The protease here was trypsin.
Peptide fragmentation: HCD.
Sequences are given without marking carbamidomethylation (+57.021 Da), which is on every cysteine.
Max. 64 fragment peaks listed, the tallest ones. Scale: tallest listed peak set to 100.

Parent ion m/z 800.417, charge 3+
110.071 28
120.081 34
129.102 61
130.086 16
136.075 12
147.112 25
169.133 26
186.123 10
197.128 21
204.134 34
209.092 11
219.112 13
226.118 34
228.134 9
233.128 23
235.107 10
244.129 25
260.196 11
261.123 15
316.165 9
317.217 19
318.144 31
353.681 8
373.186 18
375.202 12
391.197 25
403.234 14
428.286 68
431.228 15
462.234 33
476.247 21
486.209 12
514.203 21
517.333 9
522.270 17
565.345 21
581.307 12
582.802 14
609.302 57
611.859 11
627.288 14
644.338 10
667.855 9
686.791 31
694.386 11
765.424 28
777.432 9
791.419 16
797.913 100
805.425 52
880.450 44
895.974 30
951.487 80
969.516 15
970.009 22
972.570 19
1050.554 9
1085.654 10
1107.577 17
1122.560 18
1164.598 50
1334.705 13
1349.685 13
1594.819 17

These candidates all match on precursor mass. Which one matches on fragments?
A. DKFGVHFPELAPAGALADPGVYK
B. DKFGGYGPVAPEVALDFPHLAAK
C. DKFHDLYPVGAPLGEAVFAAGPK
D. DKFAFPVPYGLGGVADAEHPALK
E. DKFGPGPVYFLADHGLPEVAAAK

Chosen: D (DKFAFPVPYGLGGVADAEHPALK).

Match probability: 0.99
Labelled peaks:
* 110.071 = immonium H
* 120.081 = immonium F
* 129.102 = y1-H2O
* 130.086 = y1-NH3
* 136.075 = immonium Y
* 147.112 = y1
* 169.133 = internal PV-CO
* 197.128 = internal PV
* 219.112 = internal FA
* 226.118 = b2-H2O
* 228.134 = internal GLG
* 233.128 = internal PY-CO
* 244.129 = b2
* 260.196 = y2
* 261.123 = internal PY
* 316.165 = internal AFP
* 318.144 = internal PYG
* 353.681 = b6++
* 373.186 = b3-H2O
* 391.197 = b3
* 428.286 = y4
* 431.228 = internal PYGL
* 462.234 = b4
* 476.247 = y9++
* 565.345 = y5
* 581.307 = a5
* 582.802 = y12++
* 609.302 = b5
* 667.855 = y14++
* 694.386 = y6
* 765.424 = y7
* 777.432 = a7
* 797.913 = y16++
* 805.425 = b7
* 880.450 = y8
* 895.974 = y18++
* 951.487 = y9
* 969.516 = y19++
* 970.009 = y19++ isotope
* 1050.554 = y10
* 1107.577 = y11
* 1122.560 = b10
* 1164.598 = y12
* 1334.705 = y14
* 1349.685 = b13
* 1594.819 = y16